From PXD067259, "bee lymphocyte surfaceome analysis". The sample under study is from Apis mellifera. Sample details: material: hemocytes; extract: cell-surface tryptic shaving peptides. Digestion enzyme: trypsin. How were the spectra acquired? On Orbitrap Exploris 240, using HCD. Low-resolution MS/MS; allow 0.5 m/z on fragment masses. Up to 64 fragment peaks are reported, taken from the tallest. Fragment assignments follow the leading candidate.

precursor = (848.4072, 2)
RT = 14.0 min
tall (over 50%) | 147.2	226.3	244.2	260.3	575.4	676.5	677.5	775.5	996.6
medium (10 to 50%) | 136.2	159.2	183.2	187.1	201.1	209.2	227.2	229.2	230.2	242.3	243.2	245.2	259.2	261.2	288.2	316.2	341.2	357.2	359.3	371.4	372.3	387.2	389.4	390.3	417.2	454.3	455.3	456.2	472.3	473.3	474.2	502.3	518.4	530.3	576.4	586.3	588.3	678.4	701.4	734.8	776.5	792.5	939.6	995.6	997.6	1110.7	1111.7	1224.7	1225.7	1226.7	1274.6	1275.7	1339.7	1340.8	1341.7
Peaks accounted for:
- y1+, 147.2
- y2+, 260.3
- y3+, 389.4
- y4+, 518.4
- y5+, 575.4
- y6+, 676.5
- y7+, 775.5
- y9+, 995.6
- y10+, 1110.7
- y11+, 1224.7
- y12+, 1339.7
- b2+, 229.2
- b3+, 357.2
- b4+, 472.3
- b5+, 586.3
- b6+, 701.4
- y2-H2O+, 242.3
- b4-H2O+, 454.3
- a2+, 201.1
- Y immonium, 136.2
Interpretation: IDKDNDGYVTGEELK
Estimated confidence: high
Modified residues: none | Formula: C72H114N18O29 | Monoisotopic mass: 1694.7999 Da | Error: -0.0 ppm | Share of listed intensity explained: 38% | Protein: Reticulocalbin-3 (411647, A0A7M7R8D8) | Protein positions: 83-97 | Protein's organism: Apis mellifera | Observed mass: 1694.800 Da | Stretches of unproven order: I1-D2, G7-Y8